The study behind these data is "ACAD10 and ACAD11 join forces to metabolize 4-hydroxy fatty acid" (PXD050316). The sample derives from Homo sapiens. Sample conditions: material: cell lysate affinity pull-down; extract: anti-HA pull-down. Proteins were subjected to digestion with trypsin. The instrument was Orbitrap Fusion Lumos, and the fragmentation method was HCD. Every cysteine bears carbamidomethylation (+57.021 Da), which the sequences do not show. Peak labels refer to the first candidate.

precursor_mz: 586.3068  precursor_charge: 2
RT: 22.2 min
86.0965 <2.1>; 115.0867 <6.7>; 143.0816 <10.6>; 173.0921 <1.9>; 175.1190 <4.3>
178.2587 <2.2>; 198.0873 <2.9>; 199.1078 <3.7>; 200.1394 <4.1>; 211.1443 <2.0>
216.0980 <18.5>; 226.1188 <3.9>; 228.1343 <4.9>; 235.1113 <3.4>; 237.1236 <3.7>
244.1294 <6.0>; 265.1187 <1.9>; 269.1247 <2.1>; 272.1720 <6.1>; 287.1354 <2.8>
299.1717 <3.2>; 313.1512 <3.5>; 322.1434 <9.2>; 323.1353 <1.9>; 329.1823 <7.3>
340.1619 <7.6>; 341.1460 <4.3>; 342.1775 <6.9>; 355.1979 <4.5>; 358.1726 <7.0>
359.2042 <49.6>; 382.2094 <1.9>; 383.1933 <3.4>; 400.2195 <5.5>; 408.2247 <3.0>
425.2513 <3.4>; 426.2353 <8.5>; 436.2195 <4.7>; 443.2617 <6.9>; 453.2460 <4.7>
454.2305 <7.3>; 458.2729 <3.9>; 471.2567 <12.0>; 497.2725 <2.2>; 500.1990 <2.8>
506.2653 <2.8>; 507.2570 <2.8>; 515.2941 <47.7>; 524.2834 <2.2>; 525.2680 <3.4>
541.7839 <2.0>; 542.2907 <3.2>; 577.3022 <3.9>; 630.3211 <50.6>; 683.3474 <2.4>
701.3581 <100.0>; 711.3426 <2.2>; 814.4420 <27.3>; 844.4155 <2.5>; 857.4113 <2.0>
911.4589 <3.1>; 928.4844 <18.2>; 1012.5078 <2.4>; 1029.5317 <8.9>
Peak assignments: y1 175.1190, y3 359.2042, y4 458.2729, y5 515.2941, y11 1029.5317, b2 143.0816, y3-NH3 342.1775, y11-NH3 1012.5078, y11-H2O++ 506.2653, y12-H2O++ 541.7839, a2 115.0867, p-H2O++ 577.3022, internal-AAT-H2O 226.1188, internal-AAT 244.1294, internal-EGVP 383.1933
Peptide: AAAATAAEGVPSR
Certainty: 0.60
Runners-up: TAQGLSPVDQR 0.05
Different peptides fit this precursor.
Precursor neutral mass: 1170.599 Da